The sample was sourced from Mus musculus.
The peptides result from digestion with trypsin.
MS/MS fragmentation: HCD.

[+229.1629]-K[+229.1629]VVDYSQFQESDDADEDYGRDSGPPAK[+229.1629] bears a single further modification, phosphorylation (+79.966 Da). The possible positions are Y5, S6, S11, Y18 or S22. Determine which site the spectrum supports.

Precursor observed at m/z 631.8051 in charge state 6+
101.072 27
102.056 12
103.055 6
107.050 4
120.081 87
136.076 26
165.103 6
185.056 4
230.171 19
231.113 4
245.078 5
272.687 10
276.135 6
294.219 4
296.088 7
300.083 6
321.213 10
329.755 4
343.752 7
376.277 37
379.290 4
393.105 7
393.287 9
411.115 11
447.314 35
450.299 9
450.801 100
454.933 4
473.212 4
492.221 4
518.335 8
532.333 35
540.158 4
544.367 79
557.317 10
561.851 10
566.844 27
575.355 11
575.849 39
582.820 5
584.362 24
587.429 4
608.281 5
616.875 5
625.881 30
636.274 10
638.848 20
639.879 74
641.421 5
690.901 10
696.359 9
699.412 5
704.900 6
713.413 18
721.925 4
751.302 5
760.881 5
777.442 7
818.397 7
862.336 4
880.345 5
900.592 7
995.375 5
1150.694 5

The site is S11, that is, [+229.1629]-K[+229.1629]VVDYSQFQES[+79.9663]DDADEDYGRDSGPPAK[+229.1629]. Putting the modification on S11 matches b6++ at 575.849, b7++ at 639.879 and b8++ at 713.413; putting it on S6 does not. Ion(s) b5++ at 532.333, b6++ at 575.849 and b7++ at 639.879: match for S11, no match for Y5. The site that agrees with y10++ at 638.848, y11++ at 696.359 and y13++ at 818.397 is S11 and not Y18.

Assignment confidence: almost certain, 98%
Fragment matches: 101.072 = imm. Q, 102.056 = imm. E, 120.081 = imm. F, 136.076 = imm. Y, 230.171 = whole tag, 245.078 = internal DE, 272.687 = y3++, 276.135 = internal QF, 294.219 = b1++, 321.213 = y4++, 343.752 = b2++, 376.277 = y1, 393.287 = b3++, 447.314 = y2, 450.801 = b4++, 492.221 = internal DYGR, 532.333 = b5++, 544.367 = y3, 557.317 = y9++, 566.844 = b6-H2O++, 575.849 = b6++, 587.429 = b1, 638.848 = y10++, 639.879 = b7++, 641.421 = y4, 696.359 = y11++, 704.900 = b8-NH3++, 713.413 = b8++, 760.881 = y12++, 777.442 = b9++, 818.397 = y13++, 900.592 = b4, 1150.694 = b6